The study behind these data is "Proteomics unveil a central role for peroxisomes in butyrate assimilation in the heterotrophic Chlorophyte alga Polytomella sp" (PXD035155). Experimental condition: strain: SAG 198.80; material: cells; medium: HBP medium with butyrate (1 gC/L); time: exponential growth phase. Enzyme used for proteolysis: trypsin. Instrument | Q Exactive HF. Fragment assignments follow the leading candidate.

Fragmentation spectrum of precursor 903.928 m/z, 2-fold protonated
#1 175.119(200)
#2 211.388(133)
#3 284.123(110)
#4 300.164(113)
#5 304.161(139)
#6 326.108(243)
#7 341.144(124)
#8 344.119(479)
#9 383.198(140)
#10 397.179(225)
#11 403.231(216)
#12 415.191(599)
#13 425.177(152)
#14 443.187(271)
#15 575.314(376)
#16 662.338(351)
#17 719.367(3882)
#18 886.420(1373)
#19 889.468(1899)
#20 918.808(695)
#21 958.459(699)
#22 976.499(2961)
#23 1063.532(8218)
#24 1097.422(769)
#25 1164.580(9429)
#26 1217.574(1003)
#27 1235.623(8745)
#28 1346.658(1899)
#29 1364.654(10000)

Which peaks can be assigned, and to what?
175.12 -> y1 +R; 304.16 -> y2 +E; 403.23 -> y3 +V; 575.31 -> y5 +TA; 662.34 -> y6 +S; 719.37 -> y7 +G; 889.47 -> y9 +GI; 976.50 -> y10 +S; 1063.53 -> y11 +S; 1164.58 -> y12 +T; 1235.62 -> y13 +A; 1364.65 -> y14 +E; 344.12 -> b5; 443.19 -> b6 +V; 1346.66 -> y14-H2O; 326.11 -> b5-H2O; 425.18 -> b6-H2O; 415.19 -> a6

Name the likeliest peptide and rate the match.
DGGGGVEATSSGIGSTAVER - high

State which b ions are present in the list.
b5 and b6.